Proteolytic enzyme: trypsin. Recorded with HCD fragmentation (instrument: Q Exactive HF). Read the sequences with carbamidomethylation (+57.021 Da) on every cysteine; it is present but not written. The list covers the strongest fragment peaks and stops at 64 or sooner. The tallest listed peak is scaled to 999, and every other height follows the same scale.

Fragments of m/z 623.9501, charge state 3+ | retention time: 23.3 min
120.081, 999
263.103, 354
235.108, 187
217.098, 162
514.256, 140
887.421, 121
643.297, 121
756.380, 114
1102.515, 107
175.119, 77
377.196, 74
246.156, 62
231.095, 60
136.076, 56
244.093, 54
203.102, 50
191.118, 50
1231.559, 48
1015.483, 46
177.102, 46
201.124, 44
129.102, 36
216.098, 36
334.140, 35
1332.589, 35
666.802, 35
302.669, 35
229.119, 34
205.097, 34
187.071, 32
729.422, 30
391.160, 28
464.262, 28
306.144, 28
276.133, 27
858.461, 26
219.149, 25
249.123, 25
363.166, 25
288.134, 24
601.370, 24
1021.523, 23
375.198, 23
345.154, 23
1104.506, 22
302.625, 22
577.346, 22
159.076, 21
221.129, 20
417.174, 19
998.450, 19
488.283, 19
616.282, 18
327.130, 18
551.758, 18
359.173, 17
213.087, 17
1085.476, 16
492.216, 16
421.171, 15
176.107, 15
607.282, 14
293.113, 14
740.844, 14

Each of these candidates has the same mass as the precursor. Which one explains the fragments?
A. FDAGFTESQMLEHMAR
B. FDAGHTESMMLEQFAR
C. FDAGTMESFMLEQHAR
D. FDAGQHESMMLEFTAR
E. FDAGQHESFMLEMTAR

A. Count of matched b and y ions: 17 for A, 5 for B, 6 for C, 5 for D and 6 for E.

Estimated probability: 0.99
Fragment ions: 120.081 is F immonium; 263.103 is b2; 235.108 is a2; 514.256 is y4; 887.421 is y7; 643.297 is y5; 756.380 is y6; 1102.515 is y9; 175.119 is y1; 377.196 is y3; 246.156 is y2; 244.093 is int. DAG; 1231.559 is y10; 1015.483 is y8; 177.102 is int. GF-CO; 216.098 is int. SQ; 334.140 is b3; 1332.589 is y11; 666.802 is y11++; 205.097 is int. GF; 187.071 is int. DA; 391.160 is b4; 306.144 is a3; 276.133 is int. AGF; 249.123 is int. FT; 363.166 is a4; 159.076 is int. DA-CO; 221.129 is int. FT-CO; 998.450 is y8-NH3; 616.282 is y10++; 551.758 is y9++; 1085.476 is y9-NH3; 607.282 is y10-H2O++